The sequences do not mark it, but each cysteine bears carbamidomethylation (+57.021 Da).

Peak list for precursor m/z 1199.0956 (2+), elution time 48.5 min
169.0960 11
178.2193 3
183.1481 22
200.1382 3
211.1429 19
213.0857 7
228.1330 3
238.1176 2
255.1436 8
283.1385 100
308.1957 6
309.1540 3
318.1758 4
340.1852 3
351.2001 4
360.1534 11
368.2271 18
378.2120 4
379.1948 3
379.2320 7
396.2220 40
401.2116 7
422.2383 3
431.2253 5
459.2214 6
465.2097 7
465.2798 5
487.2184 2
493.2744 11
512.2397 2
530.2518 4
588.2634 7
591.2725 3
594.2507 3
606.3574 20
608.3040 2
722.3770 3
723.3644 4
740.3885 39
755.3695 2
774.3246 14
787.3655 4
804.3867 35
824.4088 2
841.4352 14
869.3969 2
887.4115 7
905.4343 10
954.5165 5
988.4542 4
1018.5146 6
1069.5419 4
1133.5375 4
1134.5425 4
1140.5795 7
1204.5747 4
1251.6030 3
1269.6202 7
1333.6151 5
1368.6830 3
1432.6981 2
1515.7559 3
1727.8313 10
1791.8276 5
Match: [+26.0157]-ALPANLPDFVEADITPLEM[+15.9949]GNK (confidence 90%)
PTMs: an acetaldehyde adduct on the N-terminus and oxidation on M19 | Calculated monoisotopic mass: 2396.1934 Da | Precursor mass error: -7.0 ppm | Share of listed intensity explained: 78% | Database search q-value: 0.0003 | Protein: Large ribosomal subunit protein bL25 (rplY, A5FKV4) | Residues: 132-153
Labelled peaks: PAN internal = 283.1385; LPAN internal = 396.2220; y7-CH4SO+ = 740.3885; y7+ = 804.3867; a2+ = 183.1481; b6+ = 606.3574; b2+ = 211.1429; y8-CH4SO+ = 841.4352; b5+ = 493.2744; PDF internal = 360.1534; y16-CH4SO+ = 1727.8313; y8+ = 905.4343; PDFVE internal = 588.2634; y4+ = 465.2097; y12-CH4SO+ = 1269.6202; y4-CH4SO+ = 401.2116; y11-CH4SO+ = 1140.5795; b4+ = 379.2320; PDFV internal = 459.2214; b3+ = 308.1957; y9+ = 1018.5146; y9-CH4SO+ = 954.5165; a5+ = 465.2798; y16+ = 1791.8276; y12+ = 1333.6151; y10+ M+1 = 1134.5425; y11+ = 1204.5747; y10+ = 1133.5375; y10-CH4SO+ = 1069.5419; y5-CH4SO+ = 530.2518; y3+ = 318.1758; y7-NH3+ = 787.3655; PLE internal = 340.1852; y14-CH4SO+ = 1515.7559; y5+ = 594.2507; PLEM[+15.9949] internal = 487.2184; y13+ = 1432.6981; PANLPD internal = 608.3040

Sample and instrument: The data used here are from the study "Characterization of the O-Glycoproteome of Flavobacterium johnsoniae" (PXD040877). The material is from Flavobacterium johnsoniae UW101. Sample conditions: strain: UW101; material: soluble fraction; extract: SDS-PAGE gel bands, trypsin digest. Digestion enzyme: trypsin. Instrument | Orbitrap Fusion Lumos.